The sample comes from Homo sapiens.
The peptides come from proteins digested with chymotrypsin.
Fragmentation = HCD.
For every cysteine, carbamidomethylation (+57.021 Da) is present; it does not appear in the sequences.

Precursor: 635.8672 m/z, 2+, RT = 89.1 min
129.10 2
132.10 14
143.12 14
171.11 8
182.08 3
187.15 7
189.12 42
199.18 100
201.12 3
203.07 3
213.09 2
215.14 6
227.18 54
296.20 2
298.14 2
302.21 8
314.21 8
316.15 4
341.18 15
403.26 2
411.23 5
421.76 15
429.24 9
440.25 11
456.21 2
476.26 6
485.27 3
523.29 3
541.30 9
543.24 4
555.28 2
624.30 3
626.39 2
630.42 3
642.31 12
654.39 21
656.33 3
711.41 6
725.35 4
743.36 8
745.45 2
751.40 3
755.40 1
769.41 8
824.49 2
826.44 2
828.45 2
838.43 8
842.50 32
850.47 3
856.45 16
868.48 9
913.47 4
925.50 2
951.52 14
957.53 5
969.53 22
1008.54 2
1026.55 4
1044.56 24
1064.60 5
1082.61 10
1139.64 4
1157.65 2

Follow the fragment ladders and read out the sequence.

The precursor m/z of 635.8672 at charge 2+ translates to a neutral mass of 1269.720 Da.

y ladder from the C-terminus, baseline water + proton = 19.018:
y1 132.10: +113.08 = L/I
y2 189.12: +57.02 = G
y3 302.21: +113.09 = L/I
y4 403.26: +101.05 = T
y6 630.42: +227.16 = a mass that would fit K + V
y7 745.45: +115.03 = D
y8 842.50: +97.05 = P
y9 957.53: +115.03 = D
y10 1044.56: +87.03 = S
y11 1157.65: +113.09 = L/I
Gap from the last y ion to MH+: 113.08 = L/I

b series | from N-terminus | start H+ (1.007):
b2 227.18: +226.17 = a gap consistent with L/I + L/I
b3 314.21: +87.03 = S
b4 429.24: +115.03 = D
b(n) 769.41: +340.17 = an unresolved gap
b(n) 868.48: +99.07 = V
b(n) 969.53: +101.05 = T
b(n) 1082.61: +113.08 = L/I
b(n) 1139.64: +57.03 = G
MH+ less water exceeds the last b ion by 113.08, corresponding to L/I

The complement of y 630.42 lies 128.10 from b 769.41: K

Peptide: LLSDPDKVTIGL | calculated mass: 1269.718 Da. The ladders do not distinguish L from I.

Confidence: 99%
Interpreted peaks:
y1	132.10
y2	189.12
y3	302.21
y4	403.26
y6	630.42
y7	745.45
y8	842.50
y8^2	421.76
y9	957.53
y10	1044.56
y11	1157.65
b2	227.18
b3	314.21
b4	429.24
b7	769.41
b8	868.48
b9	969.53
b9^2	485.27
b10	1082.61
b11	1139.64
y2-H2O	171.11
y8-H2O	824.49
y10-H2O	1026.55
b3-H2O	296.20
b4-H2O	411.23
b7-H2O	751.40
b8-H2O	850.47
b9-H2O	951.52
b9-H2O^2	476.26
b10-H2O	1064.60
a2	199.18
int. TI-CO	187.15
int. LS	201.12
int. SD	203.07
int. DP	213.09
int. TI	215.14
int. LSD-H2O	298.14
int. LSD	316.15
int. PDK	341.18
int. PDKV	440.25
int. DPDK	456.21
int. PDKVT	541.30
int. PDKVTI	654.39